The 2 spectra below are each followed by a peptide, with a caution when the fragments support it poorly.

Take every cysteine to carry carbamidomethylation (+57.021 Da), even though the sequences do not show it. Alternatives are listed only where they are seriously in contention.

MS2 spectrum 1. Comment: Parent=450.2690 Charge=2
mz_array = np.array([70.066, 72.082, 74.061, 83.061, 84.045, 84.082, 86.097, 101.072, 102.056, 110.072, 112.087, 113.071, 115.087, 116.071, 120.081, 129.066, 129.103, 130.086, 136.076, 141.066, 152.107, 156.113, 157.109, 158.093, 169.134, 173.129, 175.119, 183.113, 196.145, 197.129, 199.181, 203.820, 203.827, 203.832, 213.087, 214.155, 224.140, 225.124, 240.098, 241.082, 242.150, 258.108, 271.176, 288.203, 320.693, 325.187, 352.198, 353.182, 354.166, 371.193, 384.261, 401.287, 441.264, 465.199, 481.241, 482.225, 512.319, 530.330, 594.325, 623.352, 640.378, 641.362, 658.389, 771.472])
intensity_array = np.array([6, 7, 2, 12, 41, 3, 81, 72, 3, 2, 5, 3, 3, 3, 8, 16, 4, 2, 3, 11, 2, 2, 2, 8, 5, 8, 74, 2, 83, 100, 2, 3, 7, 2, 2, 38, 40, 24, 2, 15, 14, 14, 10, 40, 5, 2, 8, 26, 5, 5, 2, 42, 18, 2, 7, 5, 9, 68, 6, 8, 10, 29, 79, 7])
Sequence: QLQELLR - very weak, 25%; alternatively QLQELIR - very weak, 25%; alternatively QIQELLR - very weak, 25%; alternatively QLEQLLR - very weak, 15%
Peak assignments, taking the likeliest candidate: imm. E-H2O = 84.045 | imm. L/I = 86.097 | a1 = 101.072 | imm. E = 102.056 | imm. R-NH3 = 112.087 | y1-H2O = 157.109 | y1-NH3 = 158.093 | y1 = 175.119 | a2 = 214.155 | b2-H2O = 224.140 | b2-NH3 = 225.124 | int QE-H2O = 240.098 | b2 = 242.150 | int QE = 258.108 | y2-NH3 = 271.176 | y2 = 288.203 | y5-H2O(2+) = 320.693 | b3-H2O = 352.198 | b3-NH3 = 353.182 | int LQE = 371.193 | y3-NH3 = 384.261 | y3 = 401.287 | prec-H2O(2+) = 441.264 | b4-H2O = 481.241 | b4-NH3 = 482.225 | y4-H2O = 512.319 | y4 = 530.330 | b5-H2O = 594.325 | y5-H2O = 640.378 | y5-NH3 = 641.362 | y5 = 658.389 | y6 = 771.472

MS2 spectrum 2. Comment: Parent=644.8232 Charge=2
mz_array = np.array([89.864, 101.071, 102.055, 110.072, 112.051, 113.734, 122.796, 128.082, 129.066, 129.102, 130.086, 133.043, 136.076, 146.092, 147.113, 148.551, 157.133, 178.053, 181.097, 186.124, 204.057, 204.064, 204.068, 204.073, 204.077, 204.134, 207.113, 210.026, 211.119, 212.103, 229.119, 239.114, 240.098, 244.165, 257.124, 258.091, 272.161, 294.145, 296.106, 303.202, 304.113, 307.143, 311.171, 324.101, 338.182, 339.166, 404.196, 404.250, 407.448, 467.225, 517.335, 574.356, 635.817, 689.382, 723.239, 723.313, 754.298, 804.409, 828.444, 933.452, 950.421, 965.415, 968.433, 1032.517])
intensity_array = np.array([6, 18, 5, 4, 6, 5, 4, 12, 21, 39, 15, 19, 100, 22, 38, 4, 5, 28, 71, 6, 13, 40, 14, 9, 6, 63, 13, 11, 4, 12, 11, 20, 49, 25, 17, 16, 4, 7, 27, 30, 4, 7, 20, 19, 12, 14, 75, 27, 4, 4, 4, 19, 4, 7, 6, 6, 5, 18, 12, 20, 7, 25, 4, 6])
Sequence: QQVEDDGLTVGK - moderate, 75%
Peak assignments: a1 = 101.071 | imm. E = 102.055 | y1-H2O = 129.102 | y1-NH3 = 130.086 | y1 = 147.113 | y2-H2O = 186.124 | y2 = 204.134 | b2-H2O = 239.114 | b2-NH3 = 240.098 | b2 = 257.124 | int GLT = 272.161 | y3 = 303.202 | b3-H2O = 338.182 | b3-NH3 = 339.166 | y4 = 404.250 | y9(2+) = 467.225 | y5 = 517.335 | y6 = 574.356 | prec-H2O(2+) = 635.817 | y7 = 689.382 | b7-H2O = 754.298 | y8 = 804.409 | y9 = 933.452 | b9-H2O = 968.433 | y10 = 1032.517

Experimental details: The peptides come from proteins digested with trypsin. Mass spectrometer used: Q Exactive.